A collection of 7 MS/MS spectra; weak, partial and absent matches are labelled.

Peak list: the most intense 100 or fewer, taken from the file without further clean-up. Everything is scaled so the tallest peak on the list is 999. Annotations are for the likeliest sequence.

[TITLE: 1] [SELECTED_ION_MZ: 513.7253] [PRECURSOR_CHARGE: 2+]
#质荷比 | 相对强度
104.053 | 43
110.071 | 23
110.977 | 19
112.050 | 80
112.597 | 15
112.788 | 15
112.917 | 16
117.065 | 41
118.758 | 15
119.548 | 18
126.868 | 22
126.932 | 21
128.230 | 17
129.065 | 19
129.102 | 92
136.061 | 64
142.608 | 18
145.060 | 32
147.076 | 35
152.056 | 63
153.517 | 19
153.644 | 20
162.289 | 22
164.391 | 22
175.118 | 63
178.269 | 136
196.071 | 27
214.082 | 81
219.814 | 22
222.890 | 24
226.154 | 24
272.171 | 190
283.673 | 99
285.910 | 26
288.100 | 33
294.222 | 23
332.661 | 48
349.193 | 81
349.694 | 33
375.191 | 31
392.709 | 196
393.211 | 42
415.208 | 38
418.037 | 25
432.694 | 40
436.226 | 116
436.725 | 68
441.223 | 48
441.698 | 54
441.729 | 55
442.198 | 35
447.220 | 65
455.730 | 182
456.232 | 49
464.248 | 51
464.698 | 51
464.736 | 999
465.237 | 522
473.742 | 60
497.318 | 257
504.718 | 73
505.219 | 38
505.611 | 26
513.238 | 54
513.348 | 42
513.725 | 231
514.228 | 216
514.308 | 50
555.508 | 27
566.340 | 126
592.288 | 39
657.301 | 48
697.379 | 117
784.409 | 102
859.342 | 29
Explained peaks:
- Imm-M, 104.053
- a2, 117.065
- b2, 145.060
- y1, 175.118
- b3-H2O, 214.082
- int PK, 226.154
- y2, 272.171
- y5-H3PO4(2+), 283.673
- y5(2+), 332.661
- y6-H3PO4(2+), 349.193
- y6-H3PO4(2+) M+1, 349.694
- y7-H3PO4(2+), 392.709
- y7-H3PO4(2+) M+1, 393.211
- y7-H2O(2+), 432.694
- y8-H3PO4(2+), 436.226
- y8-H3PO4(2+) M+1, 436.725
- y7(2+), 441.698
- y7(2+) M+1, 442.198
- precursor-H3PO4(2+), 464.736
- precursor-H3PO4(2+) M+1, 465.237
- y4, 497.318
- precursor-H2O(2+), 504.718
- precursor-H2O(2+) M+1, 505.219
- precursor(2+), 513.725
- precursor(2+) M+1, 514.228
- y5-H3PO4, 566.340
- b7-H3PO4, 657.301
- y6-H3PO4, 697.379
- y7-H3PO4, 784.409
Ranking:
#1 GSSMS[+79.9663]PKPR	0.99
Chemical formula: C38H68N13O16PS; Monoisotopic mass: 1025.4365 Da; Stretches of unproven order: G1-S2, S3-M4, P6-K7

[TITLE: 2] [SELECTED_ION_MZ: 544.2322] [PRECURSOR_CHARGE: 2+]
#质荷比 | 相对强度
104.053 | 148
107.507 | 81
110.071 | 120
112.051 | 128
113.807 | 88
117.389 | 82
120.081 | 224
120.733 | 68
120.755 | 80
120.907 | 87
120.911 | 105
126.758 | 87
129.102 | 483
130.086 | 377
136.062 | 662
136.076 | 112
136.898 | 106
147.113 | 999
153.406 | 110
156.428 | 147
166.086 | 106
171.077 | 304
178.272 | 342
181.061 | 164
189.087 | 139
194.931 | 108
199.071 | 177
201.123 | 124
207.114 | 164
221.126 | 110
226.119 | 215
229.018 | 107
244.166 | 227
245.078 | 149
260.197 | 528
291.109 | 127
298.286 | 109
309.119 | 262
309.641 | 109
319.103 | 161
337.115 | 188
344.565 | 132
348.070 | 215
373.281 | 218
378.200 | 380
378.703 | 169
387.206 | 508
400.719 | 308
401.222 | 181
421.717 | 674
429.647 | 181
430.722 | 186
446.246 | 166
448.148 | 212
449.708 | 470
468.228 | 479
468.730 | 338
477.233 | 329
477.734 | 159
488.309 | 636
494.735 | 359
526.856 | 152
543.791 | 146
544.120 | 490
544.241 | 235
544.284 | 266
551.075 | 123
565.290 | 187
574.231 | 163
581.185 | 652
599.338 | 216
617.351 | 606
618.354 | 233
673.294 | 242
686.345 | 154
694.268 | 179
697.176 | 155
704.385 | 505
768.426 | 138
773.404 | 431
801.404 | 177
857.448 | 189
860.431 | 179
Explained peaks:
- y1-H2O, 129.102
- y1-NH3, 130.086
- y1, 147.113
- a2, 189.087
- b2-H2O, 199.071
- y2, 260.197
- y3, 373.281
- y7-H3PO4(2+), 387.206
- y8-H3PO4(2+), 430.722
- y4, 488.309
- y5-H2O, 599.338
- y5, 617.351
- y5 M+1, 618.354
- b6-H2O, 697.176
- y6, 704.385
- y7-H3PO4, 773.404
- y8-H3PO4, 860.431
Ranking:
#1 ESS[+79.9663]SEDLLK	0.70
#2 ES[+79.9663]SSEDLLK	0.20
#3 ESSS[+79.9663]EDLLK	0.10
The peaks do not settle the modification site.

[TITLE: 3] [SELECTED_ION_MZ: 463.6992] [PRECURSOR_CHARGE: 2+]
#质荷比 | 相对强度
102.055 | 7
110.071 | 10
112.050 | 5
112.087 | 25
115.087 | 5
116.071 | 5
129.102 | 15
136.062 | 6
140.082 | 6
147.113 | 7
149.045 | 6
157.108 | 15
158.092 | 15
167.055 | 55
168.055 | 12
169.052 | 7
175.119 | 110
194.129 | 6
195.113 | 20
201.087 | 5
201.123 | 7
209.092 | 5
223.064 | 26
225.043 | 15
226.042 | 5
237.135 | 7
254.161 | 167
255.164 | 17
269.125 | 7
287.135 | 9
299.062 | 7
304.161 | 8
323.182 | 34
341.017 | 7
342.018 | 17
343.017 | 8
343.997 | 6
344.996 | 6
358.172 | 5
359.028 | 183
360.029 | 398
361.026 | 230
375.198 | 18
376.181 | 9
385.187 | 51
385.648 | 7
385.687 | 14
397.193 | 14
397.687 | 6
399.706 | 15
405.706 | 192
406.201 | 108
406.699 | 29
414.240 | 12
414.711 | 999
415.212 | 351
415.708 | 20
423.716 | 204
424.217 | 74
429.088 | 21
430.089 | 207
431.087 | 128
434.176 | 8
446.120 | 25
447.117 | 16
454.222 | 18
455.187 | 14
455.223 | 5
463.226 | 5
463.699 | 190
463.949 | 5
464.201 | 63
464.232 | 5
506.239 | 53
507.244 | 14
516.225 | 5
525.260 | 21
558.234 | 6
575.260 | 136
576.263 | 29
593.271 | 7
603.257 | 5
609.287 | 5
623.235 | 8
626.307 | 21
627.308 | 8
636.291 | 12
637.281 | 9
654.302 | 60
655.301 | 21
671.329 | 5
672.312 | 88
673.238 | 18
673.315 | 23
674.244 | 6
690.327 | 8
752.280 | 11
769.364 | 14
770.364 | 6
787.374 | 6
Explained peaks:
- Imm-E, 102.055
- Imm-R-NH3, 112.087
- y1-H2O, 157.108
- y1-NH3, 158.092
- y1, 175.119
- int AE, 201.087
- b2-NH3, 237.135
- b2, 254.161
- b2 M+1, 255.164
- y2-NH3, 287.135
- y2, 304.161
- b3-H3PO4, 323.182
- y3-NH3, 358.172
- y3, 375.198
- y6(2+), 385.648
- precursor-H3PO4(2+), 414.711
- precursor-H3PO4(2+) M+1, 415.212
- precursor-H3PO4(2+) M+2, 415.708
- b4-H3PO4, 454.222
- precursor-NH3(2+), 455.187
- b4-H3PO4 M+1, 455.223
- precursor(2+), 463.699
- precursor(2+) M+1, 464.201
- y4, 506.239
- y4 M+1, 507.244
- b5-H3PO4, 525.260
- y5-H3PO4, 575.260
- y5-H3PO4 M+1, 576.263
- b5, 623.235
- b6-H3PO4, 654.302
- b6-H3PO4 M+1, 655.301
- y6-H3PO4, 672.312
- y5, 673.238
- y6-H3PO4 M+1, 673.315
- y5 M+1, 674.244
- b6, 752.280
Ranking:
#1 RPS[+79.9663]MAER	0.99
Chemical formula: C33H60N13O14PS; Monoisotopic mass: 925.3841 Da; Stretches of unproven order: none

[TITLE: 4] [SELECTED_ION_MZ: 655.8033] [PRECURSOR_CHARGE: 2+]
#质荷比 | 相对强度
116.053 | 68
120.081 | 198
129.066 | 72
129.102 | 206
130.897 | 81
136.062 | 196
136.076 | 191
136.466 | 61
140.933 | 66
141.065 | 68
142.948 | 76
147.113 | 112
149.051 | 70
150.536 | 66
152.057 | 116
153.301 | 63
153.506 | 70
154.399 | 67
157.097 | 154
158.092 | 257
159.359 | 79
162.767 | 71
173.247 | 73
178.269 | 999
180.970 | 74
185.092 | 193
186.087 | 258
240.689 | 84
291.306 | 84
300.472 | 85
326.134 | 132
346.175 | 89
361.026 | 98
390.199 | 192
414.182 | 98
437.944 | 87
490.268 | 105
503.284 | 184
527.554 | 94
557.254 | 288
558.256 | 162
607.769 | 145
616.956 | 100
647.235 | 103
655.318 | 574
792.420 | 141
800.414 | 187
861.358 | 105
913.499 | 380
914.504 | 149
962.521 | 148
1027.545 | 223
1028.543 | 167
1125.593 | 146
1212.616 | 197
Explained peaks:
- y1-H2O, 129.102
- y1, 147.113
- a2, 158.092
- b2, 186.087
- y3, 390.199
- y4, 503.284
- y7-H3PO4, 800.414
- y8-H3PO4, 913.499
- y8-H3PO4 M+1, 914.504
- y9-H3PO4, 1027.545
- y9-H3PO4 M+1, 1028.543
Ranking:
#1 NANLS[+79.9663]DIINEK	0.99
Chemical formula: C51H88N15O23P; Monoisotopic mass: 1309.5915 Da; Stretches of unproven order: N1-A2, N3-I7, N9-E10

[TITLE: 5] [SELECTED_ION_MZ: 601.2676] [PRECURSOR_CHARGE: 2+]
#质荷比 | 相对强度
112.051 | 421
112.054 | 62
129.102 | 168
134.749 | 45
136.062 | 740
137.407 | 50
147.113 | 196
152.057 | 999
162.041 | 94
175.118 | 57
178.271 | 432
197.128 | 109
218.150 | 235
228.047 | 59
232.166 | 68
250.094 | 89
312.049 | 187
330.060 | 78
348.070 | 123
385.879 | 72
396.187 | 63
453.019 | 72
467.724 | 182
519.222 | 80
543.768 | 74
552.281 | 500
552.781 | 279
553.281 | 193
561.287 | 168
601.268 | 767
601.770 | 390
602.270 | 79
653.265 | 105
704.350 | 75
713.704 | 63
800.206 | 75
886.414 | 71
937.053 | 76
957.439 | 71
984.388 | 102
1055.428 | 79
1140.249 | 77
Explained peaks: nothing assigned
Ranking: no confident match

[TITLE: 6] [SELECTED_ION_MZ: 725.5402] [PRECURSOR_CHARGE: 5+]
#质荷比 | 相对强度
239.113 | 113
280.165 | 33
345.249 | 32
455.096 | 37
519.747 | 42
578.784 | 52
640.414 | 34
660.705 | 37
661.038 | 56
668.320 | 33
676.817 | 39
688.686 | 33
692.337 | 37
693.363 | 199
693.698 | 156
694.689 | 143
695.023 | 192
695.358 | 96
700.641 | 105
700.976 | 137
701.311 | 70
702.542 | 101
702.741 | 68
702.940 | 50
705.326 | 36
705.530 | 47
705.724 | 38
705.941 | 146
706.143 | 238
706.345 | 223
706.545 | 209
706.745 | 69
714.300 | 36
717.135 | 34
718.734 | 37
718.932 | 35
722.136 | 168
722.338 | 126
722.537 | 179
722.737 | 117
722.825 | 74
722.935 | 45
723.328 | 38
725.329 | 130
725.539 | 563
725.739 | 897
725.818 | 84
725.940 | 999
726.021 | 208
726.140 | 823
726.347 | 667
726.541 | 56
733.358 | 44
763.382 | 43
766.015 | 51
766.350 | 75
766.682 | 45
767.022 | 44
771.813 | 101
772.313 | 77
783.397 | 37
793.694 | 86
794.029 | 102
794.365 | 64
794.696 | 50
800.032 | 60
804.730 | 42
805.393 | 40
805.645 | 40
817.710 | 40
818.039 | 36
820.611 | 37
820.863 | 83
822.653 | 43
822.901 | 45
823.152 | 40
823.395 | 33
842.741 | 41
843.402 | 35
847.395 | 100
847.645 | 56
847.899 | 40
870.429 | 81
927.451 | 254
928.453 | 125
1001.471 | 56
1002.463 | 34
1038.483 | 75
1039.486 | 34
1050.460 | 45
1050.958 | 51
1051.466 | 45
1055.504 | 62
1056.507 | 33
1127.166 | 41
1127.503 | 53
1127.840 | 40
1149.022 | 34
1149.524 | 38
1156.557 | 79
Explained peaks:
- b2, 239.113
- y3, 345.249
- y10-NH3(2+), 519.747
- y11(2+), 578.784
- y20(3+), 694.689
- y20(3+) M+1, 695.023
- y20(3+) M+2, 695.358
- b18(3+), 700.641
- b18(3+) M+1, 700.976
- b18(3+) M+2, 701.311
- y32(5+), 705.326
- y32(5+) M+1, 705.530
- y32(5+) M+2, 705.724
- precursor-H3PO4(5+), 705.941
- precursor-H3PO4(5+) M+1, 706.143
- precursor-H3PO4(5+) M+2, 706.345
- precursor-H3PO4(5+) M+3, 706.545
- b12(2+), 714.300
- precursor-NH3(5+), 722.136
- precursor-NH3(5+) M+1, 722.338
- precursor-NH3(5+) M+2, 722.537
- precursor-NH3(5+) M+3, 722.737
- b13-H3PO4(2+), 722.825
- b13-H3PO4(2+) M+1, 723.328
- precursor(5+), 725.539
- precursor(5+) M+1, 725.739
- precursor(5+) M+2, 725.940
- precursor(5+) M+3, 726.140
- b20(3+), 766.015
- b20(3+) M+1, 766.350
- b20(3+) M+2, 766.682
- b20(3+) M+3, 767.022
- b13(2+), 771.813
- b13(2+) M+1, 772.313
- y7, 783.397
- y24(3+), 842.741
- y8, 870.429
- y9, 927.451
- y9 M+1, 928.453
- b18-H3PO4(2+), 1001.471
- y10-NH3, 1038.483
- y10-NH3 M+1, 1039.486
- b18(2+), 1050.460
- b18(2+) M+1, 1050.958
- b18(2+) M+2, 1051.466
- y10, 1055.504
- y10 M+1, 1056.507
- y11, 1156.557
Ranking:
#1 THS[+79.9663]GHLEQKDVDDNRTSVPVTATQGSGHEDVVK	0.95
Chemical formula: C146H236N47O59P; Monoisotopic mass: 3622.6649 Da; Stretches of unproven order: S3-K9, D10-D12, N14-V18, P19-V20, T21-A22, G27-D30, V31-K33

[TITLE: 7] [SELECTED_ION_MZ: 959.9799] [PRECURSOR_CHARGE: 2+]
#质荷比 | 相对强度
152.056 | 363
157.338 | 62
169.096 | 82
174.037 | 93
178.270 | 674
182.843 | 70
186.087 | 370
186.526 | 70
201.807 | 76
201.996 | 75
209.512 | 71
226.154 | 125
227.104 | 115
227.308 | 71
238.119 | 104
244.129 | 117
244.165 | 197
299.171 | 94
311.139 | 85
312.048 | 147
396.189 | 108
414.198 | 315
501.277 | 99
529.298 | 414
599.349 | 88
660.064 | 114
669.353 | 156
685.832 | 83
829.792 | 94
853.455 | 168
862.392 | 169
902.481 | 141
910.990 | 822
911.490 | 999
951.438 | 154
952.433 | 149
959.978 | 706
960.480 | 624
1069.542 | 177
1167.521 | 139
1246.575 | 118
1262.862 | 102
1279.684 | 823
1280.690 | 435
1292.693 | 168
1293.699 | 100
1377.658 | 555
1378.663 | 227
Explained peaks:
- b2, 186.087
- y2-H2O, 226.154
- int DK, 244.129
- y2, 244.165
- b3, 299.171
- b4-H2O, 396.189
- b4, 414.198
- y5, 529.298
- y7-H3PO4, 669.353
- y8-H2O, 862.392
- precursor-H3PO4(2+), 910.990
- precursor-H3PO4(2+) M+1, 911.490
- precursor(2+), 959.978
- precursor(2+) M+1, 960.480
- y11-H3PO4, 1069.542
- y11, 1167.521
- y13-H3PO4, 1279.684
- y13-H3PO4 M+1, 1280.690
- b13-H3PO4, 1292.693
- b13-H3PO4 M+1, 1293.699
- y13, 1377.658
- y13 M+1, 1378.663
Ranking:
#1 ANLDKPITEGIAS[+79.9663]PTSPK	0.98
Chemical formula: C80H136N21O31P; Monoisotopic mass: 1917.9449 Da; Stretches of unproven order: A1-N2, P6-I7, T8-S13, P14-S16, P17-K18

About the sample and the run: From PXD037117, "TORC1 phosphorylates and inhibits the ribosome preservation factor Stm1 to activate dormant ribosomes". The study's record names Saccharomyces cerevisiae and Homo sapiens. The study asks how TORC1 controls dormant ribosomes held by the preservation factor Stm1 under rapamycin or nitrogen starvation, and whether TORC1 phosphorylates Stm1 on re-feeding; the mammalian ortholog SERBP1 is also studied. Mass spectrometer: Orbitrap Fusion Lumos.